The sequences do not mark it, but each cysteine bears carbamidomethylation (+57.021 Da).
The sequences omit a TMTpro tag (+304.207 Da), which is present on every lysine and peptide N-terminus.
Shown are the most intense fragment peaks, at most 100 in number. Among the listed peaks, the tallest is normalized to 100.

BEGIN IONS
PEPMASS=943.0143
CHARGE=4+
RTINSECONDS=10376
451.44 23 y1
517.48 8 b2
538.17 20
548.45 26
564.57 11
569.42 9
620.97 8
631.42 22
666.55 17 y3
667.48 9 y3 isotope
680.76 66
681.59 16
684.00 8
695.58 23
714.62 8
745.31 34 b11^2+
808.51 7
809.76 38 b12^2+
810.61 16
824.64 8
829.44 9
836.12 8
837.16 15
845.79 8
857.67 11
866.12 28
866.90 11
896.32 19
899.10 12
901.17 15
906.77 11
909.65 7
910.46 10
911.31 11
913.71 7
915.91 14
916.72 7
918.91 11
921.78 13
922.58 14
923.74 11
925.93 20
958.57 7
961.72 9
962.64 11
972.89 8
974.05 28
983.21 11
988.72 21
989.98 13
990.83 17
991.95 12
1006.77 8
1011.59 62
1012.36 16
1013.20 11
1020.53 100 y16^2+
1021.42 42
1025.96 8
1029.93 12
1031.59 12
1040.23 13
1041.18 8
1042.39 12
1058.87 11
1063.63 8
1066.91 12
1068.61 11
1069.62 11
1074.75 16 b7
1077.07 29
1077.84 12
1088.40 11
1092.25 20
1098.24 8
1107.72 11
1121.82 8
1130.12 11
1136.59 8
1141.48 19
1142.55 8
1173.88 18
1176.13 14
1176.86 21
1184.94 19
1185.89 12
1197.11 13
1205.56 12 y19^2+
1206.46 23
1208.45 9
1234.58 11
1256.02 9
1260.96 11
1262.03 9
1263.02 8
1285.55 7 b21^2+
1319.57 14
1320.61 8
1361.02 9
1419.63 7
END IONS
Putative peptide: LVTVDEIGEVEELPLNESADITFATLNTK - 99%
Modifications: only the fixed ones
Theoretical neutral mass: 3768.0218 Da
Matched intensity: 17%
Cleavages seen: 9 of 28
Precursor neutral mass: 3768.028 Da
Stretches of unproven order: L1-V2, T3-I7, G8-V10, P14-I21, T22-L26, N27-T28

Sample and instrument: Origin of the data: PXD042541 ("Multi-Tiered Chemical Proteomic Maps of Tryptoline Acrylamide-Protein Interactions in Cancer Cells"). Organism(s): Homo sapiens. The sample: strain: Ramos; material: cells. The digest was prepared with trypsin. How were the ions fragmented? By CID. Fragments were measured at unit resolution, so match them within 0.5 m/z.